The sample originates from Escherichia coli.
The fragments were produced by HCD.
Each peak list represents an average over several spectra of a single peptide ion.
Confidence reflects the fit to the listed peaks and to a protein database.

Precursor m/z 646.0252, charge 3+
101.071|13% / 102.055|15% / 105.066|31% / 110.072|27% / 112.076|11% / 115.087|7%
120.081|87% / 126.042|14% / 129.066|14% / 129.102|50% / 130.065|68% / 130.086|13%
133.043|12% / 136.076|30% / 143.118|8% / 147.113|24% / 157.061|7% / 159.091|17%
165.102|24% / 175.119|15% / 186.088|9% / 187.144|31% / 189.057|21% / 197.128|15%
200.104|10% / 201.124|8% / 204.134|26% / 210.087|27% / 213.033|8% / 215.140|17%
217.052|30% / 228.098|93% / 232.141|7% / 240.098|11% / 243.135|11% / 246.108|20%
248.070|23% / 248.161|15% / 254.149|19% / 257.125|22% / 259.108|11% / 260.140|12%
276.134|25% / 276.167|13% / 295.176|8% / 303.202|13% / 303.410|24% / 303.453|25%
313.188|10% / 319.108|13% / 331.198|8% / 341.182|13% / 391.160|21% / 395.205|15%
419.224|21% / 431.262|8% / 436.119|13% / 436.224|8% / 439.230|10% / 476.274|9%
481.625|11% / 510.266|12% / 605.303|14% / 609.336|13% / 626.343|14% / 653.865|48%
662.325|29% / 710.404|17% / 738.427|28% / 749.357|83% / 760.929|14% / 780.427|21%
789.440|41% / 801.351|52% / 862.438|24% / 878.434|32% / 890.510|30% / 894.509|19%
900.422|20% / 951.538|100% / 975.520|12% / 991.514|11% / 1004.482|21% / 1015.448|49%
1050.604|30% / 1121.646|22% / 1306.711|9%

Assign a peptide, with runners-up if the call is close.
1. GSTLGTLGGAAVGGVIGHQVGK: high, 99%

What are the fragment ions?
y10 = 951.538, b3-H2O = 228.098, y1-H2O = 129.102, y15²⁺ = 653.865, y18²⁺ = 789.440, y11 = 1050.604, y7 = 738.427, immonium H = 110.072, y2 = 204.134, y1 = 147.113, int. GGAA = 257.125, y12 = 1121.646, y18-H2O²⁺ = 780.427, b3 = 246.108, y9 = 894.509, y16²⁺ = 710.404, y17²⁺ = 760.929, b4-H2O = 341.182, y1-NH3 = 130.086, y3 = 303.202, immonium Q = 101.071, int. VGGV = 313.188, int. GAA = 200.104, y15 = 1306.711, y10²⁺ = 476.274, int. GGA = 186.088, y4 = 431.262, int. IGHQ = 436.224